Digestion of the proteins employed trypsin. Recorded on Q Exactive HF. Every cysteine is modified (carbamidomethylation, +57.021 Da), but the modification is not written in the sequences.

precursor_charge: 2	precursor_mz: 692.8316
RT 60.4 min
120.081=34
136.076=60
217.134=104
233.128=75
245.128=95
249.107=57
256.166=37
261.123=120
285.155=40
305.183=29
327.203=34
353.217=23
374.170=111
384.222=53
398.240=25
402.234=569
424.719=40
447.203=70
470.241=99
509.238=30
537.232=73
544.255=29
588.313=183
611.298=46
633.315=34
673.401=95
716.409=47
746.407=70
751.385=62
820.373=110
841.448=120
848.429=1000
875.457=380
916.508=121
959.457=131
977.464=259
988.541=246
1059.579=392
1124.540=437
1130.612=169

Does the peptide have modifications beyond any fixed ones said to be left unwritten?
No.

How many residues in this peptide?
11 residues.

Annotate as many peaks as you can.
immonium F 120.081
immonium Y 136.076
int PF-28 217.134
a2 233.128
int PF 245.128
b2 261.123
y3 305.183
int PFE 374.170
y4-18 384.222
y4 402.234
y7^2+ 424.719
int PYW 447.203
a4 509.238
b4 537.232
int PYWP 544.255
y5 588.313
y10^2+ 611.298
y6 751.385
y7 848.429
y8-18 959.457
y8 977.464
y9 1124.540

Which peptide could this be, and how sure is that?
1. YPFEPYWPSAK - 99%